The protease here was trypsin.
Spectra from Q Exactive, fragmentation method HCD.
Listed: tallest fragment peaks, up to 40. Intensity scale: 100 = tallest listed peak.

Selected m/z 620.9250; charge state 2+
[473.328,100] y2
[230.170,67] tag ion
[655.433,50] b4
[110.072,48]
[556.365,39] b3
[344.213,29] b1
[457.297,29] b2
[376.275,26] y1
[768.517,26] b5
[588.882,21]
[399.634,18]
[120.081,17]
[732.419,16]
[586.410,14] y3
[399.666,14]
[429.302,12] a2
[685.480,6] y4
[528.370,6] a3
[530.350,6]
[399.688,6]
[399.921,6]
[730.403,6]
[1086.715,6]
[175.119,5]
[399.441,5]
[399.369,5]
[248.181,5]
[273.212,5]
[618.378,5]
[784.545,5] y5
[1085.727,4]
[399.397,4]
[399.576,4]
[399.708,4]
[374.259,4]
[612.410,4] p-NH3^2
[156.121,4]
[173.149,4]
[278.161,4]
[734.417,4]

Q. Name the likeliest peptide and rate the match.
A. [TMT6plex]-NLVVIPK[TMT6plex]
Confidence: secure

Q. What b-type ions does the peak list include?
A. b1, b2, b3, b4 and b5.

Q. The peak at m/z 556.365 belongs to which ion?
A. Ion b3 is the peak at m/z 556.365: the first 3 residues (NLV), charge 1+.

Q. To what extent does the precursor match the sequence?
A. Expected m/z 620.9233; deviation +2.7 ppm.

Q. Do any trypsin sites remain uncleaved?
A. None were missed.